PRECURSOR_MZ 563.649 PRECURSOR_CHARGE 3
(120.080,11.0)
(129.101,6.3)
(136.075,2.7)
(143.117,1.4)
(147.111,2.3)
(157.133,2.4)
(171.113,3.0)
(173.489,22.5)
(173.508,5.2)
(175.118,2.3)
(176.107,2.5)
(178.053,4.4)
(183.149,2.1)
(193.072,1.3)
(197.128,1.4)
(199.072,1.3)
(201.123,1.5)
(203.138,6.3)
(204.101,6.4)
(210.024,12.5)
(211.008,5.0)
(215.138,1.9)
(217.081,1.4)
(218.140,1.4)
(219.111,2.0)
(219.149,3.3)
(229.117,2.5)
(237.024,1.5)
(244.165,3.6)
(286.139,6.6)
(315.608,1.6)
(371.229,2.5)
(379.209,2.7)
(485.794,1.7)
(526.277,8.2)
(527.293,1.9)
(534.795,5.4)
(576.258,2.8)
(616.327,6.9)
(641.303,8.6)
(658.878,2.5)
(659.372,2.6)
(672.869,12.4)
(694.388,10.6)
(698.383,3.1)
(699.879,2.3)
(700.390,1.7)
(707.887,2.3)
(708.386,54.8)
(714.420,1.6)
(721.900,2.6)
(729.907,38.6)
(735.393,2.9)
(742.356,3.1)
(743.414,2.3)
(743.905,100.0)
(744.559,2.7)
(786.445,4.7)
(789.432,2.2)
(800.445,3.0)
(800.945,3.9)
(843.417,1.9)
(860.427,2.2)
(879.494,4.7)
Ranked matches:
- RLTPTEVRDYLAAIA (prob. 99%)
Modifications: none
Chemical formula: C75H125N21O23
Theoretical neutral mass: 1687.9257 Da
Intensity explained: 50%
Bond coverage: 7 of 14
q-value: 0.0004
Organism: Mus musculus
Neutral mass: 1687.925 Da
Labelled peaks:
(120.080,11.0) = ?
(129.101,6.3) = ?
(136.075,2.7) = immonium Y
(143.117,1.4) = ?
(147.111,2.3) = ?
(157.133,2.4) = ?
(171.113,3.0) = ?
(173.489,22.5) = ?
(173.508,5.2) = ?
(175.118,2.3) = ?
(176.107,2.5) = ?
(178.053,4.4) = ?
(183.149,2.1) = ?
(193.072,1.3) = ?
(197.128,1.4) = int(LT-H2O)
(199.072,1.3) = ?
(201.123,1.5) = int(EV-CO)
(203.138,6.3) = y2
(204.101,6.4) = ?
(210.024,12.5) = ?
(211.008,5.0) = ?
(215.138,1.9) = int(LT)
(217.081,1.4) = ?
(218.140,1.4) = ?
(219.111,2.0) = ?
(219.149,3.3) = ?
(229.117,2.5) = int(EV)
(237.024,1.5) = ?
(244.165,3.6) = ?
(286.139,6.6) = ?
(315.608,1.6) = ?
(371.229,2.5) = ?
(379.209,2.7) = ?
(485.794,1.7) = ?
(526.277,8.2) = b9-NH3 2+
(527.293,1.9) = ?
(534.795,5.4) = b9 2+
(576.258,2.8) = ?
(616.327,6.9) = b10 2+
(641.303,8.6) = ?
(658.878,2.5) = ?
(659.372,2.6) = ?
(672.869,12.4) = b11 2+
(694.388,10.6) = ?
(698.383,3.1) = b6
(699.879,2.3) = b12-NH3 2+
(700.390,1.7) = ?
(707.887,2.3) = ?
(708.386,54.8) = b12 2+
(714.420,1.6) = ?
(721.900,2.6) = ?
(729.907,38.6) = ?
(735.393,2.9) = b13-NH3 2+
(742.356,3.1) = ?
(743.414,2.3) = ?
(743.905,100.0) = b13 2+
(744.559,2.7) = ?
(786.445,4.7) = ?
(789.432,2.2) = ?
(800.445,3.0) = b14 2+
(800.945,3.9) = b14 2+ 13C
(843.417,1.9) = ?
(860.427,2.2) = ?
(879.494,4.7) = ?

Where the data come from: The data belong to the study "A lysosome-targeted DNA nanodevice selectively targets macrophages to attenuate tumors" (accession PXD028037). The sample comes from Mus musculus. Proteolysis: trypsin. Note that the data were acquired on Orbitrap Fusion Lumos with HCD fragmentation.